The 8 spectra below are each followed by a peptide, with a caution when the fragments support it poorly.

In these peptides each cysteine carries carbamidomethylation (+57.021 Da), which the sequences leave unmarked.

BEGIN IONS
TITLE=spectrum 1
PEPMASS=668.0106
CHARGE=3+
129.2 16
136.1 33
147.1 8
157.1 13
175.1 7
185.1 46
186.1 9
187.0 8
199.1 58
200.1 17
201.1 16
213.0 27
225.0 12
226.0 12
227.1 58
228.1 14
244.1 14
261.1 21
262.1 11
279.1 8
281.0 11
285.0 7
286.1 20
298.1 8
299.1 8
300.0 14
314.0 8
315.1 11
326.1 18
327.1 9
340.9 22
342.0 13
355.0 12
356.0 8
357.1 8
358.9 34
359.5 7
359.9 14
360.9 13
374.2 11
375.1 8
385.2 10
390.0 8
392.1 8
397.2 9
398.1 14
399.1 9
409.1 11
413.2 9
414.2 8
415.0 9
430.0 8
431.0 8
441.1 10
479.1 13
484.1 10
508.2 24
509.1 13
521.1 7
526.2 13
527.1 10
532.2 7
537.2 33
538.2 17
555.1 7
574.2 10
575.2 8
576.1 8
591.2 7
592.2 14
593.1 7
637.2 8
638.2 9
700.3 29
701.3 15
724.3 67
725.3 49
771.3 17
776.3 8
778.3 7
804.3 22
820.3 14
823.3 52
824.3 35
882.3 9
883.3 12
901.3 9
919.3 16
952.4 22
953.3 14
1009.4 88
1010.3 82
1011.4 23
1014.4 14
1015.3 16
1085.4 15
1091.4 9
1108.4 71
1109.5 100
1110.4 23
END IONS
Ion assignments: [(136.1, "immonium Y"), (147.1, "y1"), (185.1, "a2"), (199.1, "b4++"), (213.0, "b2"), (261.1, "y2"), (298.1, "a3"), (326.1, "b3"), (357.1, "y3-NH3"), (374.2, "y3"), (397.2, "b4"), (508.2, "y8++ or b5-H2O"), (526.2, "b5"), (537.2, "y4"), (700.3, "y5"), (701.3, "y5 M+1"), (724.3, "b13-H2O++"), (771.3, "y6"), (776.3, "a7"), (804.3, "b7"), (1014.4, "y8"), (1085.4, "y9")]
Interpretation: IVLAEYDLADQAYYLNK - 99%
Precursor error: +0.2 ppm | Cleavages seen: 13 of 16 | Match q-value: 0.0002 | Protein: Methionine synthase (Tery_1073, Q116Y2) | Species: Trichodesmium erythraeum | Order not fixed by the main ion series: I1-V2, Y6-D7, D10-Q11

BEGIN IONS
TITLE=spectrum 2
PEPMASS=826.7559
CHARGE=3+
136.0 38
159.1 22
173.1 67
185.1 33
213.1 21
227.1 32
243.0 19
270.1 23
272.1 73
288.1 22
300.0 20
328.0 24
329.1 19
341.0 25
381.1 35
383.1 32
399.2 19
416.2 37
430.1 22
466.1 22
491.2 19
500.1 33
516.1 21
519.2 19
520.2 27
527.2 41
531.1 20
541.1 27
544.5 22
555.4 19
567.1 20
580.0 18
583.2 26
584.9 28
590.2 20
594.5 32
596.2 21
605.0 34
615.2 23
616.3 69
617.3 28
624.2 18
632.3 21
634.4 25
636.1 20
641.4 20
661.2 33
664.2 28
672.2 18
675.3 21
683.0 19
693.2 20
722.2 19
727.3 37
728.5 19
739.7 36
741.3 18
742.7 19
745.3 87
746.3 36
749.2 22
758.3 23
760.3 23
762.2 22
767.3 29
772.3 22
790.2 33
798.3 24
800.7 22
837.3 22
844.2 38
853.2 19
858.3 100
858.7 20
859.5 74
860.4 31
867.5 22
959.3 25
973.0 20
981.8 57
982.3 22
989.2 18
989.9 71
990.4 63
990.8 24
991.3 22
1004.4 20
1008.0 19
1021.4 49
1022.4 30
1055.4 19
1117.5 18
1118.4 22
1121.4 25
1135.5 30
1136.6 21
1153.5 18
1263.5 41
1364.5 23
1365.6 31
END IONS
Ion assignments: [(136.0, "immonium Y"), (173.1, "b2"), (270.1, "y2-H2O"), (272.1, "b3"), (288.1, "y2"), (416.2, "y3"), (500.1, "b5"), (616.3, "y5"), (617.3, "y5 M+1"), (632.3, "y10++"), (672.2, "b13++"), (683.0, "y11++"), (745.3, "y6"), (746.3, "y6 M+1"), (858.3, "y7"), (867.5, "b16++"), (989.9, "y17++"), (1004.4, "y8-NH3"), (1021.4, "y8"), (1022.4, "y8 M+1"), (1117.5, "y9-H2O"), (1135.5, "y9"), (1136.6, "y9 M+1"), (1153.5, "y20++"), (1263.5, "y10")]
Interpretation: TAVIDPPGESFTQNYLESLQLR - 99%
Precursor error: +0.8 ppm | Cleavages seen: 12 of 21 | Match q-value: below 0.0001 | Protein: Flavin reductase-like, FMN-binding (Tery_0770, Q117X8) | Species: Trichodesmium erythraeum | Order not fixed by the main ion series: T1-A2, I4-D5, P6-F11, S18-L19, L21-R22

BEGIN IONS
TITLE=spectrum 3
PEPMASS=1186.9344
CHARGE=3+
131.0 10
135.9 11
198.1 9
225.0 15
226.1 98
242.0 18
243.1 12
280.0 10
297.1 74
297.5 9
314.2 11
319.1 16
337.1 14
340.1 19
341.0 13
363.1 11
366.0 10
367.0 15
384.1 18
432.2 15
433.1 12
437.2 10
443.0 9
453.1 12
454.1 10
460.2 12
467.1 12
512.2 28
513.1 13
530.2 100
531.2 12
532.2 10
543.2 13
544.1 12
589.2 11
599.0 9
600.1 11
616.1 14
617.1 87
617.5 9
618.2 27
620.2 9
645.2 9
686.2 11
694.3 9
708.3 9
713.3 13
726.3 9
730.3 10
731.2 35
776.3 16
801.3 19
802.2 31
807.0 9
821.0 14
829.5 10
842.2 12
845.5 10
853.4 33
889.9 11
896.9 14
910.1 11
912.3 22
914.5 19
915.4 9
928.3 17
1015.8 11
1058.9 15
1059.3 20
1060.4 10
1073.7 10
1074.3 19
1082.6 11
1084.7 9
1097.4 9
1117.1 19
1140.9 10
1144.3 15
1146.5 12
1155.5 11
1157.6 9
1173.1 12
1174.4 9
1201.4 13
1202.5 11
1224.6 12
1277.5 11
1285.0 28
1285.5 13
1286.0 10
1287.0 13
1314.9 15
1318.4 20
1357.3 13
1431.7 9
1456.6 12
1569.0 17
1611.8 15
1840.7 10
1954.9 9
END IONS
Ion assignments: [(135.9, "immonium Y"), (225.0, "b2-NH3"), (242.0, "b2"), (319.1, "y3"), (433.1, "y4"), (467.1, "b4"), (512.2, "y5-H2O"), (530.2, "y5"), (531.2, "y5 M+1"), (600.1, "y6-NH3"), (617.1, "y6"), (713.3, "y7-NH3"), (730.3, "y7"), (801.3, "y8"), (802.2, "b7"), (914.5, "y9"), (915.4, "y9 M+1"), (1058.9, "y19++"), (1155.5, "y11"), (1285.0, "y23++"), (1611.8, "y15"), (1840.7, "y17")]
Interpretation: IQPQAYTTSPQNIYINDGVHYQILALSPNGDK - 99%
Precursor error: +0.6 ppm | Cleavages seen: 15 of 31 | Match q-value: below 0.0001 | Protein: 60 kDa inner membrane insertion protein (Tery_4710, Q10VQ1) | Species: Trichodesmium erythraeum | Order not fixed by the main ion series: I1-Q2, P3-Q4, A5-T7, T8-S9, P10-I13, Y14-I15, N16-D17, G18-Y21, Q22-I23, G30-K32

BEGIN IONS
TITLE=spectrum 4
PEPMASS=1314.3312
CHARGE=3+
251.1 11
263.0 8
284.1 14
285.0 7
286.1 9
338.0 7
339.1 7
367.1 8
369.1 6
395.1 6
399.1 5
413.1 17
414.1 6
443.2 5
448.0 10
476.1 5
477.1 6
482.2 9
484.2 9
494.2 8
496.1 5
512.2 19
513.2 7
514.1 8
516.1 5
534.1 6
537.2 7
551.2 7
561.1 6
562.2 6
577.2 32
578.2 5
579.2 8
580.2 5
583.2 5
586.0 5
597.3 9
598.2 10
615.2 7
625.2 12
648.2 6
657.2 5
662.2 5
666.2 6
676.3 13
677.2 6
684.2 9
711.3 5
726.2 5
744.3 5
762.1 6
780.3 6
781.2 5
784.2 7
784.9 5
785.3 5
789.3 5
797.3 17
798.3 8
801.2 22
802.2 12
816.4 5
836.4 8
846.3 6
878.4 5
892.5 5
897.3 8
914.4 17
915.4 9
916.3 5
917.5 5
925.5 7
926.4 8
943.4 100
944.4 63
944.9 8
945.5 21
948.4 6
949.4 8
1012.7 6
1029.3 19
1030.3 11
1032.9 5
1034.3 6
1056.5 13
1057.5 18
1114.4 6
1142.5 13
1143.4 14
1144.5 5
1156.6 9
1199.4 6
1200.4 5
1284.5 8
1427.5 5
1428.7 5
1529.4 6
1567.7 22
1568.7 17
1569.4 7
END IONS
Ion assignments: [(251.1, "b2"), (338.0, "b3"), (367.1, "a4"), (395.1, "b4"), (476.1, "y4"), (577.2, "y5"), (578.2, "y5 M+1"), (676.3, "y6"), (677.2, "y6 M+1"), (789.3, "y7"), (801.2, "b7"), (802.2, "b7 M+1"), (897.3, "b8-NH3"), (914.4, "b8"), (915.4, "b8 M+1"), (925.5, "y9-H2O"), (926.4, "y9-NH3"), (943.4, "y9"), (944.4, "y9 M+1"), (1029.3, "b9"), (1030.3, "b9 M+1"), (1056.5, "y10"), (1142.5, "b10"), (1199.4, "b11"), (1200.4, "b11 M+1"), (1284.5, "y12"), (1427.5, "b13"), (1428.7, "b13 M+1"), (1567.7, "y15"), (1568.7, "y15 M+1")]
Interpretation: LHSGNYEIDLGDLTLM(+15.99)DGQIATPGEEVIPGLVTSELK - 99%
Precursor error: +1.4 ppm | Cleavages seen: 17 of 36 | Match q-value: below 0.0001 | Protein: DNA-directed RNA polymerase subunit beta' (rpoC2, Q110H3) | Species: Trichodesmium erythraeum | Order not fixed by the main ion series: L1-H2, N5-E7, D12-L13, T14-T22, P23-E25, E26-V27, P29-G30, S34-K37

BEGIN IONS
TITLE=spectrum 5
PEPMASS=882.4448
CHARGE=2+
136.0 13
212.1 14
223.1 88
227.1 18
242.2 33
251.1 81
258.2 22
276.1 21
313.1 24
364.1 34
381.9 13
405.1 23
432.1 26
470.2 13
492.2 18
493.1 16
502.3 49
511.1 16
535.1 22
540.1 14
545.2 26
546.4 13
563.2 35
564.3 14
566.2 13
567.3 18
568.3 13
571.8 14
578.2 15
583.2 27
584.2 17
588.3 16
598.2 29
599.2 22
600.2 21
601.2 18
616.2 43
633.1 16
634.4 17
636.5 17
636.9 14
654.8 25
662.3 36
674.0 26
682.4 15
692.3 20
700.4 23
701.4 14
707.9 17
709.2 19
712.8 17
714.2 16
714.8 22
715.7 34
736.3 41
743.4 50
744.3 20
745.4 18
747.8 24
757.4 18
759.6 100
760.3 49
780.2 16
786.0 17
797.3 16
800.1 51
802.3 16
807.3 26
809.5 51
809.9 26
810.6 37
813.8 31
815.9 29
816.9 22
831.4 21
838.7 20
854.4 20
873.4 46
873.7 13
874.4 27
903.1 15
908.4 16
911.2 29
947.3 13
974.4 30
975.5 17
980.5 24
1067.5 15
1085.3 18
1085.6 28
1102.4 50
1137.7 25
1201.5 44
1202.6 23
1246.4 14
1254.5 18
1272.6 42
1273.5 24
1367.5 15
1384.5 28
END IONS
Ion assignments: [(136.0, "immonium Y"), (223.1, "a2"), (251.1, "b2"), (276.1, "y2"), (364.1, "b3"), (405.1, "y3"), (492.2, "b4"), (502.3, "y4"), (545.2, "b5-H2O"), (563.2, "b5"), (564.3, "b5 M+1"), (598.2, "y5-H2O"), (616.2, "y5"), (634.4, "a6"), (636.9, "y11++"), (662.3, "b6"), (757.4, "y13++"), (809.5, "b14++"), (974.4, "y8"), (975.5, "y8 M+1"), (1102.4, "y9"), (1201.5, "y10"), (1202.6, "y10 M+1"), (1272.6, "y11"), (1273.5, "y11 M+1")]
Interpretation: SYLQAVQTEKNPEEK - 99%
Precursor error: +0.7 ppm | Cleavages seen: 11 of 14 | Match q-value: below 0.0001 | Protein: Photosystem I reaction center subunit III (Tery_1634, Q115B4) | Species: Trichodesmium erythraeum | Order not fixed by the main ion series: S1-Y2, T8-K10

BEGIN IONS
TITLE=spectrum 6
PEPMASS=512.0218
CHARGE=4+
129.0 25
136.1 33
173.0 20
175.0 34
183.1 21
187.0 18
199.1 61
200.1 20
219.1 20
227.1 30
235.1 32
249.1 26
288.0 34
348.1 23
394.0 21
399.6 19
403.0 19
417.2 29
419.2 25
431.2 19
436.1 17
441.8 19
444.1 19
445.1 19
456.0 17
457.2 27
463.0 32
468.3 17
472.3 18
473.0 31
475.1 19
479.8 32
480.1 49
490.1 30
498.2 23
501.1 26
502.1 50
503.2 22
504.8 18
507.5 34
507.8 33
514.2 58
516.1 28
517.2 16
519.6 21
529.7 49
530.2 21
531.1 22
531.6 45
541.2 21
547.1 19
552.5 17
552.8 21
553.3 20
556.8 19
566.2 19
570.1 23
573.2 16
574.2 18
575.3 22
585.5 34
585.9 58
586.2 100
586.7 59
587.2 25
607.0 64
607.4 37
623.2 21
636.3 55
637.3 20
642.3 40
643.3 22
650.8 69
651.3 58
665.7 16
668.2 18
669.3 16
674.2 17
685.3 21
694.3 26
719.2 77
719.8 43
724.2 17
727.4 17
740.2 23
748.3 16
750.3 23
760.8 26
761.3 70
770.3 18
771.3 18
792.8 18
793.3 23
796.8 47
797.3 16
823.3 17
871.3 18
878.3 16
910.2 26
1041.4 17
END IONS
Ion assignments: [(136.1, "immonium Y"), (175.0, "y1"), (199.1, "a2"), (227.1, "b2"), (419.2, "y3"), (480.1, "y12+++"), (507.5, "precursor-H2O++++"), (529.7, "y9++"), (575.3, "y4"), (586.2, "y10++"), (607.0, "y15+++"), (650.8, "y11++"), (719.2, "y12++"), (792.8, "y13++"), (910.2, "y15++")]
Interpretation: ILYAM(+15.99)HELGLTPDRPFR - 50% or IIYAM(+15.99)HELGLTPDRPFR - 50%

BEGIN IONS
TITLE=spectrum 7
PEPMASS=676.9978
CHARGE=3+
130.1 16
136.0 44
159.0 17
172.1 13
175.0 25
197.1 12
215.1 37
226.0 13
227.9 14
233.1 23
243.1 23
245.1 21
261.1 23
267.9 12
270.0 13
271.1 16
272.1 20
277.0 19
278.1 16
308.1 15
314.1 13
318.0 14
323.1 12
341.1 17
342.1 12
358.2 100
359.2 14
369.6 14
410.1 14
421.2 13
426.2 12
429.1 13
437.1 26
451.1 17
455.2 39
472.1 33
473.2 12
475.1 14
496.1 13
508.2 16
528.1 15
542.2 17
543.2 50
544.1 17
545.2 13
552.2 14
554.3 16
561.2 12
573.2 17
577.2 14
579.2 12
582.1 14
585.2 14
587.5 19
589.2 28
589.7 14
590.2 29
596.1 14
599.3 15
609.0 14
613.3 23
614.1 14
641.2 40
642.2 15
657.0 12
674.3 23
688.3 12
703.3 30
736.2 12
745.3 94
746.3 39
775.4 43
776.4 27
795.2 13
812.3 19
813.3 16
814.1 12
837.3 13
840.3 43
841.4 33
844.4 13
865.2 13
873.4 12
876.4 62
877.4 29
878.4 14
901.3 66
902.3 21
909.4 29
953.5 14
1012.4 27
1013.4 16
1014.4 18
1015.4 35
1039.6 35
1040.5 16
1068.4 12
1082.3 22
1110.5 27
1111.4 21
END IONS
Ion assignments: [(136.0, "immonium Y"), (159.0, "immonium W"), (243.1, "y2-H2O"), (261.1, "y2"), (308.1, "b3"), (341.1, "y3-NH3"), (358.2, "y3"), (359.2, "y3 M+1"), (369.6, "b6++"), (437.1, "b4-H2O"), (451.1, "y9++ or b7++"), (455.2, "b4"), (472.1, "y4"), (473.2, "y4 M+1"), (543.2, "y5"), (544.1, "y5 M+1"), (613.3, "a5"), (641.2, "b5"), (642.2, "b5 M+1"), (674.3, "y6"), (745.3, "y7"), (746.3, "y7 M+1"), (844.4, "y8"), (873.4, "a7"), (901.3, "y9 or b7"), (1014.4, "b8"), (1015.4, "y10")]
Interpretation: LGHM(+15.99)WPYINGVAMANPNK - 99%
Precursor error: +0.3 ppm | Cleavages seen: 12 of 17 | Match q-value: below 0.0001 | Protein: Transketolase-like (Tery_0721, Q118C1) | Species: Trichodesmium erythraeum | Order not fixed by the main ion series: L1-H3, Y7-I8, N9-G10, N17-K18

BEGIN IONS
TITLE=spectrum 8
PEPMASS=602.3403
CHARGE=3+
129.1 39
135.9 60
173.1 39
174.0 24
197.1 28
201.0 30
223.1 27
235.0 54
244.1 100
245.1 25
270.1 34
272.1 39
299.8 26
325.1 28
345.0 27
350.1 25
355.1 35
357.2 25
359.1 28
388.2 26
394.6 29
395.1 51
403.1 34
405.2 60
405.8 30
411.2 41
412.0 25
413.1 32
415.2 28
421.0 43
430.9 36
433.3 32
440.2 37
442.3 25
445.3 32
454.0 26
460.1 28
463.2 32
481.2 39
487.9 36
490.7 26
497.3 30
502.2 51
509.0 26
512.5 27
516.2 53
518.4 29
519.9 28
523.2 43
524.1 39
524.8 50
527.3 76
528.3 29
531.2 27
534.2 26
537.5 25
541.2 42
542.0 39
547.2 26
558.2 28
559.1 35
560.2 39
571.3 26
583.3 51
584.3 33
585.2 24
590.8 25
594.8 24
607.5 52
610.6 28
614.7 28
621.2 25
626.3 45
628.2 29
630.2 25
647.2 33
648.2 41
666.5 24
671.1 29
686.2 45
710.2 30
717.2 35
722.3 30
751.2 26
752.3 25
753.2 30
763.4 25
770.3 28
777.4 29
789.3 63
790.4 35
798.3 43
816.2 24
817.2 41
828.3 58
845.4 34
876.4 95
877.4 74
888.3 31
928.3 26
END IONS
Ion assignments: [(135.9, "immonium Y"), (244.1, "y2"), (357.2, "y3"), (509.0, "b10++"), (527.3, "y5"), (528.3, "y5 M+1"), (531.2, "a5"), (626.3, "y6"), (789.3, "y7"), (790.4, "y7 M+1"), (876.4, "y8")]
Interpretation: QLSTELGSISYVAVLPK - 98%
Precursor error: +0.5 ppm | Cleavages seen: 6 of 16 | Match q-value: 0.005 | Protein: GCN5-related N-acetyltransferase (Tery_3035, Q10ZY8) | Species: Trichodesmium erythraeum | Order not fixed by the main ion series: Q1-I9, A13-V14, P16-K17

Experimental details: Derived from Trichodesmium erythraeum IMS101. Conditions of this sample: strain: IMS101. The protease used was trypsin. Data acquired on Orbitrap Fusion. MS2 resolution: low (0.5 m/z tolerance).